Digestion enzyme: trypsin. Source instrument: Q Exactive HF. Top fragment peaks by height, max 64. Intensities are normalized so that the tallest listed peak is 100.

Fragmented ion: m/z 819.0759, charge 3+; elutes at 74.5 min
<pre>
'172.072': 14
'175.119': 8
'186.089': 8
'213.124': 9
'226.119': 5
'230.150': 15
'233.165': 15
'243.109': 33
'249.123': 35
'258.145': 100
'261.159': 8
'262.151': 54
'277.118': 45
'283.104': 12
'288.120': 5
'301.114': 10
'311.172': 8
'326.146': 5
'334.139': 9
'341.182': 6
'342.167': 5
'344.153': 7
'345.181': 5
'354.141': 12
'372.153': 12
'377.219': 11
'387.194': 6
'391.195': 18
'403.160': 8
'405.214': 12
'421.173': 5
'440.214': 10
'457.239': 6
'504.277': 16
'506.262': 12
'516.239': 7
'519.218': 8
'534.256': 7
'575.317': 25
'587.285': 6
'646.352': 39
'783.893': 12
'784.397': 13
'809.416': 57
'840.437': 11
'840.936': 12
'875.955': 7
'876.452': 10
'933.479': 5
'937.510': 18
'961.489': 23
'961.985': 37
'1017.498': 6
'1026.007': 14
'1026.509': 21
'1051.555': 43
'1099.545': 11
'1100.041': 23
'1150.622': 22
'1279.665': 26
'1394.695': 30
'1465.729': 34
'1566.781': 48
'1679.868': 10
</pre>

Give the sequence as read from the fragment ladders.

The neutral mass calculated from the precursor m/z 819.0759 and charge 3+ is 2454.206 Da.

y series, C-terminal end first, starting from the mass of water plus a proton (19.018):
y1 175.119: +156.101 = R
y2 262.151: +87.032 = S
y3 391.195: +129.044 = E
y4 504.277: +113.082 = L/I
y5 575.317: +71.040 = A
y6 646.352: +71.035 = A
y7 809.416: +163.064 = Y
y8 937.510: +128.094 = K
y9 1051.555: +114.045 = N
y10 1150.622: +99.067 = V
y11 1279.665: +129.043 = E
y12 1394.695: +115.030 = D
y13 1465.729: +71.034 = A
y14 1566.781: +101.052 = T
y15 1679.868: +113.087 = L/I
Whole peptide (MH+) minus the last y ion: 775.35 = a gap that this step does not resolve

From the N-terminus, the b series, with one proton (1.007) as its origin:
b? 258.145: +257.138 = a gap, perhaps E + K, or R + T
b? 405.214: +147.069 = F
b? 534.256: +129.042 = E

The complement of y 1679.868 lies 242.10 from b 534.256: a gap, perhaps N + Q

These steps get as far as {257.138}FE{242.10}LTADEVNKYAALESR, leaving the gaps open. Any L could be I.

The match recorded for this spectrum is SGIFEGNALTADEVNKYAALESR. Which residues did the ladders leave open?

Gap 257.138 -> SGI (257.138)
Gap 242.10 -> GNA (242.102)
Peptide mass: 2454.203 Da (calculated).

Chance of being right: 0.99
Interpreted peaks: 172.072 internal GN, 175.119 y1, 186.089 internal NA, 230.150 a3, 233.165 internal IF-CO, 243.109 internal GNA, 249.123 internal FE-CO, 258.145 b3, 261.159 internal IF, 262.151 y2, 277.118 internal FE, 283.104 internal EGN-H2O, 288.120 internal TAD, 301.114 internal EGN, 334.139 internal FEG, 372.153 internal EGNA, 377.219 a4, 391.195 y3, 405.214 b4, 504.277 y4, 506.262 a5, 534.256 b5, 575.317 y5, 646.352 y6, 783.893 y14²⁺, 784.397 y14²⁺+i, 809.416 y7, 840.437 y15²⁺, 840.936 y15²⁺+i, 875.955 y16²⁺, 876.452 y16²⁺+i, 937.510 y8, 961.489 y18²⁺, 961.985 y18²⁺+i, 1017.498 y19-NH3²⁺, 1026.007 y19²⁺, 1026.509 y19²⁺+i, 1051.555 y9, 1099.545 y20²⁺, 1100.041 y20²⁺+i, 1150.622 y10, 1279.665 y11, 1394.695 y12, 1465.729 y13, 1566.781 y14, 1679.868 y15